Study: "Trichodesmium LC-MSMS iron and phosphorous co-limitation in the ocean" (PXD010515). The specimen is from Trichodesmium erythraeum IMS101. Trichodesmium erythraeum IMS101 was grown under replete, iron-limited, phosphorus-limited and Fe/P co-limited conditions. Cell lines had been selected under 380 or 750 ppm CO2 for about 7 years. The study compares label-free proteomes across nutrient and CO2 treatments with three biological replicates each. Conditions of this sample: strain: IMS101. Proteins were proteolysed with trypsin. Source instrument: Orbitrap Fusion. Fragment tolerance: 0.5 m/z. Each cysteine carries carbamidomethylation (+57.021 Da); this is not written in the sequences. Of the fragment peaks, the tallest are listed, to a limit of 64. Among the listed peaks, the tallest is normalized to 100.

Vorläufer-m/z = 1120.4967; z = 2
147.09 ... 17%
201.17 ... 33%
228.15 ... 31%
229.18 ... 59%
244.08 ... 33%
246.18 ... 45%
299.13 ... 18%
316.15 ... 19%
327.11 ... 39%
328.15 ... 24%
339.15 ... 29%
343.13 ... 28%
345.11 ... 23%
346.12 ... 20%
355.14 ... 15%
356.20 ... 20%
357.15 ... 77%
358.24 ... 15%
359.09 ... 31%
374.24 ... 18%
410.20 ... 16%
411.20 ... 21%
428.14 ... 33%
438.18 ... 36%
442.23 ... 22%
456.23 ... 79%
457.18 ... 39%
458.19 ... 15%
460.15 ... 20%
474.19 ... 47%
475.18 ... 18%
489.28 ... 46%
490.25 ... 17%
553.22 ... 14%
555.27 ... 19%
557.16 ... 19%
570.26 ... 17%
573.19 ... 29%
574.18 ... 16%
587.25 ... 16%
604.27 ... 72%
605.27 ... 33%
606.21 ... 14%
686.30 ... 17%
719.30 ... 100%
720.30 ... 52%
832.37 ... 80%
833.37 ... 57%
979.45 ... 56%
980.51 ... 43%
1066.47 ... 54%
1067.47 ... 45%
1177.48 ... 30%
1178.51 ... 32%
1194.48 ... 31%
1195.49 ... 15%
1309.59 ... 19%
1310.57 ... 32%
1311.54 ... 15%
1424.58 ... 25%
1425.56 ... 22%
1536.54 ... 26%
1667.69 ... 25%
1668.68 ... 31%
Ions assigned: y(1) +K (147.09), y(2) +V (246.18), y(3) +Q (374.24), y(4) +D (489.28), y(5) +D (604.27), y(6) +D (719.30), y(7) +L (832.37), y(8) +F (979.45), y(9) +S (1066.47), y(10) +Q (1194.48), y(11) +D (1309.59), y(12) +D (1424.58), y(14) +DQ (1667.69), b(2) +VE (229.18), b(3) +S (316.15), b(5) +GT (474.19), b(6) +V (573.19), y(2)-18 (228.15), y(3)-18 (356.20), y(3)-17 (357.15), y(5)-17 (587.25), b(3)-17 (299.13), b(4)-18 (355.14), b(5)-18 (456.23), b(6)-18 (555.27), a(2) (201.17), a(4) (345.11), y(3)-17 13C (358.24), b(5) 13C (475.18), y(4) 13C (490.25), y(5) 13C (605.27), y(6) 13C (720.30), y(8) 13C (980.51), y(9) 13C (1067.47), y(10) 13C (1195.49), y(12) 13C (1425.56), y(14) 13C (1668.68)
Sequence: VESGTVDQDDQSFLDDDQVK, very high, 99%
PTMs: none; Mass error: +1.1 ppm; Share of listed intensity explained: 66%; Order not shown by the fragments: V1-E2, G4-T5, D7-Q8